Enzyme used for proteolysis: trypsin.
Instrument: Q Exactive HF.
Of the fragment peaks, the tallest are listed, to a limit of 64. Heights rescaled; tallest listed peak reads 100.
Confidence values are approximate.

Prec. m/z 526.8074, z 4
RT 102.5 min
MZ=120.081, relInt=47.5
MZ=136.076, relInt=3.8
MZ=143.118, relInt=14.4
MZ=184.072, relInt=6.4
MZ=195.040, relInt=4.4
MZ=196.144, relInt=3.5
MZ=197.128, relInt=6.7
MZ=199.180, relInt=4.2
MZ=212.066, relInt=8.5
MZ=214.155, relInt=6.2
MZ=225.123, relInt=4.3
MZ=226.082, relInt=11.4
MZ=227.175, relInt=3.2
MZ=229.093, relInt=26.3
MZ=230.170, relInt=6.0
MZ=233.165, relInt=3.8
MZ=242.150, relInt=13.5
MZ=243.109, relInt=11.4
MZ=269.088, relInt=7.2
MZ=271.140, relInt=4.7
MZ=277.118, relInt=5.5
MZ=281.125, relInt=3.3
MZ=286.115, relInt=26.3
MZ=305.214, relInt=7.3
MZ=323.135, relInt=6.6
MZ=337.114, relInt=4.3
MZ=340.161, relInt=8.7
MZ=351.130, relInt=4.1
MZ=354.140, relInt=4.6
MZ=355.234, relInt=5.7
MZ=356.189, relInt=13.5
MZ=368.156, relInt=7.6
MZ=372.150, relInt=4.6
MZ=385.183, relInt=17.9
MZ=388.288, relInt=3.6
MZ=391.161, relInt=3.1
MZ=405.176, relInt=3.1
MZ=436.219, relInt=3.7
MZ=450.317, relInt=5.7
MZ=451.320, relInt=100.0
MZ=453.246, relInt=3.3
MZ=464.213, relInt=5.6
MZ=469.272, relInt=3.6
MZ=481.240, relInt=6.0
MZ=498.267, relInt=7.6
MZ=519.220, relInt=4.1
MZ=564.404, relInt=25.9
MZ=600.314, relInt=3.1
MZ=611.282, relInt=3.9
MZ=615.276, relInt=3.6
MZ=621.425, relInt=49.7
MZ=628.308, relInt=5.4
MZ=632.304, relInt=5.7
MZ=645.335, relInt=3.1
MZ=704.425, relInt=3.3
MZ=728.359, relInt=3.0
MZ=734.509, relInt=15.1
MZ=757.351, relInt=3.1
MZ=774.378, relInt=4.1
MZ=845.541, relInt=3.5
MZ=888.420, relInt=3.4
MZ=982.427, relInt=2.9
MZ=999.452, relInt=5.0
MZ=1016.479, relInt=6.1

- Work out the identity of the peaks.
  451.320 -> y1+ +K[TMTpro] | 564.404 -> y2+ +L | 621.425 -> y3+ +G | 734.509 -> y4+ +I | 229.093 -> b2+ +NN | 286.115 -> b3+ +G | 385.183 -> b4+ +V | 498.267 -> b5+ +L | 645.335 -> b6+ +F | 774.378 -> b7+ +E | 888.420 -> b8+ +N | 1016.479 -> b9+ +Q | 845.541 -> y5-NH3+ | 212.066 -> b2-NH3+ | 269.088 -> b3-NH3+ | 368.156 -> b4-NH3+ | 481.240 -> b5-NH3+ | 628.308 -> b6-NH3+ | 757.351 -> b7-NH3+ | 999.452 -> b9-NH3+ | 199.180 -> LL-CO internal | 214.155 -> QL-CO internal | 227.175 -> LL internal | 242.150 -> QL internal | 243.109 -> NQ internal | 271.140 -> NGV internal | 277.118 -> FE internal | 354.140 -> ENQ-H2O internal | 355.234 -> QLL internal | 372.150 -> ENQ internal | 391.161 -> FEN internal | 519.220 -> FENQ internal | 120.081 -> F immonium | 305.214 -> tag ion

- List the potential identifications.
  NNGVLFENQLLQIGLK[TMTpro] (prob. 0.99)

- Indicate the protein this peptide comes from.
  AP-2 complex subunit alpha-2 (Ap2a2, P18484), residues 712 to 727.

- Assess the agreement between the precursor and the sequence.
  Calculated m/z: 526.8076; error: -0.4 ppm.

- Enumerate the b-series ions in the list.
  b2, b3, b4, b5, b6, b7, b8 and b9.

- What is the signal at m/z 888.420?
  Peak m/z 888.420 -> b8+: the first 8 residues (NNGVLFEN), charge 1+.